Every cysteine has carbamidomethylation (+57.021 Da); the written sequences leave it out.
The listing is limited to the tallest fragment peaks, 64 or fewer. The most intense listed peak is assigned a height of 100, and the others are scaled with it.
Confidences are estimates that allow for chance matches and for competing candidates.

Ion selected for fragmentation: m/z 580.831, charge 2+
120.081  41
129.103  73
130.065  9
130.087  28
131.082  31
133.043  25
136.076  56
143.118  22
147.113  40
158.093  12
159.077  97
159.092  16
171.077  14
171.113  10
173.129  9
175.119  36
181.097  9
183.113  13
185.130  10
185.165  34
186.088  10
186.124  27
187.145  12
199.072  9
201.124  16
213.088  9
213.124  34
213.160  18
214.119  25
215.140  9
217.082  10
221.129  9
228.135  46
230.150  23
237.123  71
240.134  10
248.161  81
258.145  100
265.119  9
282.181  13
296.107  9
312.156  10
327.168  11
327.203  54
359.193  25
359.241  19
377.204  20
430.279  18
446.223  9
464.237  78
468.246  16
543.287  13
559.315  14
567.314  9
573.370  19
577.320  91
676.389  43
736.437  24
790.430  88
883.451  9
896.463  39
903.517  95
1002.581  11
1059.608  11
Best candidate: TGVLNVLSETK
ID confidence: 0.99
Elemental formula: C50H89N13O18
Matched intensity: 67%
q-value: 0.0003
Measured neutral mass: 1159.647 Da
Order not fixed by the main ion series: none
Interpreted peaks:
- 129.103: y1-H2O
- 130.087: y1-NH3
- 131.082: a2
- 147.113: y1
- 159.077: b2
- 173.129: LS-CO internal
- 183.113: LS-H2O internal
- 185.165: VL-CO internal
- 186.124: NV-CO internal
- 199.072: SE-H2O internal
- 201.124: LS internal
- 213.160: VL internal
- 214.119: NV internal
- 217.082: SE internal
- 228.135: LN internal
- 230.150: a3
- 240.134: b3-H2O
- 248.161: y2
- 258.145: b3
- 327.203: VLN internal
- 359.193: y3-H2O
- 377.204: y3
- 446.223: y4-H2O
- 464.237: y4
- 468.246: b5-NH3
- 559.315: y5-H2O
- 567.314: b6-NH3
- 577.320: y5
- 676.389: y6
- 790.430: y7
- 903.517: y8
- 1002.581: y9
- 1059.608: y10

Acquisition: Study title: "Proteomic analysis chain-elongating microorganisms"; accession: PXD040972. Peptides were produced with trypsin as the protease. Instrument used: Q Exactive. Fragmentation used: HCD.